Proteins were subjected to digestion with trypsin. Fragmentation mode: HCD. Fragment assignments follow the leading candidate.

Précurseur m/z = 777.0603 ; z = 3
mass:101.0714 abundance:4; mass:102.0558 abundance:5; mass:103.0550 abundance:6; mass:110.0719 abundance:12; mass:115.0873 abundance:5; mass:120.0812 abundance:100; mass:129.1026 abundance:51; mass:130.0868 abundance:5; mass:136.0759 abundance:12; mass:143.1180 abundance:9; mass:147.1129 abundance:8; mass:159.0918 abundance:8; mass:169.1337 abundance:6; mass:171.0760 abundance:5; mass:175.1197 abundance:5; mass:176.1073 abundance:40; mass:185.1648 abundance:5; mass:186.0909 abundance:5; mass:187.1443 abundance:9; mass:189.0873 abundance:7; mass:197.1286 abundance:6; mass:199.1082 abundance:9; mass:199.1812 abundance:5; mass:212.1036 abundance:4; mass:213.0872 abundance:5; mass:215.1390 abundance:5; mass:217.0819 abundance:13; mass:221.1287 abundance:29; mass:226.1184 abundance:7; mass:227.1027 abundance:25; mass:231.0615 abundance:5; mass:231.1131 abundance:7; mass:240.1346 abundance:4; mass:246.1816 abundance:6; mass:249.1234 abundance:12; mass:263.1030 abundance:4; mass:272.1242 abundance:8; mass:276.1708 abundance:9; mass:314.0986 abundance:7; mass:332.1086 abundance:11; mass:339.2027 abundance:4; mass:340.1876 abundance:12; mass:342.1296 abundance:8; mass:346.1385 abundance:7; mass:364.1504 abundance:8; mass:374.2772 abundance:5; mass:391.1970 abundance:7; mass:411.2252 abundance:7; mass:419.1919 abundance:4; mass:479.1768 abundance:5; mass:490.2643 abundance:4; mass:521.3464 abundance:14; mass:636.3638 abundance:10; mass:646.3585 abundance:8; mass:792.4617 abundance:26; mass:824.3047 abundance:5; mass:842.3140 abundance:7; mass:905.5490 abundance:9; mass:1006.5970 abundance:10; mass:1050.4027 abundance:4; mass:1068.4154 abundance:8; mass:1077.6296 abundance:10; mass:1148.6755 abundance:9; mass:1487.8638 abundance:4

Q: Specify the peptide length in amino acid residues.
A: It has 21 residues.

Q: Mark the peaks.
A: 147.11 y1; 246.18 y2; 374.28 y3; 521.35 y4; 636.36 y5; 792.46 y7; 905.55 y8; 1006.60 y9; 1077.63 y10; 1148.68 y11; 1487.86 y14; 249.12 b2; 364.15 b3; 479.18 b4; 842.31 b7; 1068.42 b9; 129.10 y1-H2O; 130.09 y1-NH3; 231.11 b2-H2O; 346.14 b3-H2O; 824.30 b7-H2O; 1050.40 b9-H2O; 221.13 a2; 187.14 internal-TI-CO; 189.09 internal-TD-CO; 197.13 internal-TI-H2O; 199.11 internal-PE-CO; 213.09 internal-DP; 215.14 internal-TI; 217.08 internal-TD; 227.10 internal-PE; 231.06 internal-DD; 263.10 internal-FD; 272.12 internal-GVD; 276.17 internal-FK; 314.10 internal-TDD-H2O; 332.11 internal-TDD; 340.19 internal-PEL; 342.13 internal-DPE; 391.20 internal-DFK; 411.23 internal-PELA; 419.19 internal-GVDF; 490.26 internal-VDFK; 102.06 imm E; 120.08 imm F

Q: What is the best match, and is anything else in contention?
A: FTDDTFDPELAATIGVDFKVK (99%)

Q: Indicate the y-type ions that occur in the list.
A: y1, y2, y3, y4, y5, y7, y8, y9, y10, y11 and y14.

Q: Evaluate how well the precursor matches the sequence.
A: The m/z calculates to 777.0581, so the error is +2.8 ppm.